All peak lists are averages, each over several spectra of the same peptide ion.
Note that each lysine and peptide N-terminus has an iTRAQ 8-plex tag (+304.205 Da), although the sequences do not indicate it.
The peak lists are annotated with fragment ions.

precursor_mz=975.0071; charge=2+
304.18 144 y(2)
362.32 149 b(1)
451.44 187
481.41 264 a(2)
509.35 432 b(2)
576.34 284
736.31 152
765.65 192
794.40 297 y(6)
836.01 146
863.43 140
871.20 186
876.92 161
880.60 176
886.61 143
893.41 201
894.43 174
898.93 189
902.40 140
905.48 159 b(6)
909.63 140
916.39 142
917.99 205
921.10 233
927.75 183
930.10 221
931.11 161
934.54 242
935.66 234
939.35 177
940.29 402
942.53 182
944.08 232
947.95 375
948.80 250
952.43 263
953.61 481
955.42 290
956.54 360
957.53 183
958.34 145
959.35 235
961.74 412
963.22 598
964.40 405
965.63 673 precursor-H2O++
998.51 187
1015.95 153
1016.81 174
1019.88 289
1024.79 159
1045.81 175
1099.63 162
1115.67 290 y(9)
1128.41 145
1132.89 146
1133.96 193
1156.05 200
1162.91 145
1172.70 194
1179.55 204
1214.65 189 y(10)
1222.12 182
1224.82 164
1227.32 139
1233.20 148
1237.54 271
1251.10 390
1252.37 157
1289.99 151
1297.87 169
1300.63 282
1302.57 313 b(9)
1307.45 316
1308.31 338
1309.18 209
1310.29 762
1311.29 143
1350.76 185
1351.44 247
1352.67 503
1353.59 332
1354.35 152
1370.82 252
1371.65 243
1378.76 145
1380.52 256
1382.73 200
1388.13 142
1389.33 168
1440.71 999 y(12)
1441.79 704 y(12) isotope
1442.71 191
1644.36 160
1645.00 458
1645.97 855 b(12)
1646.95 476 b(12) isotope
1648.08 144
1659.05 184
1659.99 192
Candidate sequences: {"GFPEVALHFVEDER": "near certain, 99%"}
Modifications: only the fixed ones
Molecular formula: C82[13C]7H133N22[15N]O26
Monoisotopic mass: 1947.9997 Da
Backbone bonds with an ion: 8 of 13
Residues the ladder does not order: P3-E4, L7-H8, V10-D12, E13-R14

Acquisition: Species sampled: Arabidopsis thaliana. Frag. method: CID. Expect fragment mass errors of up to 0.5 m/z.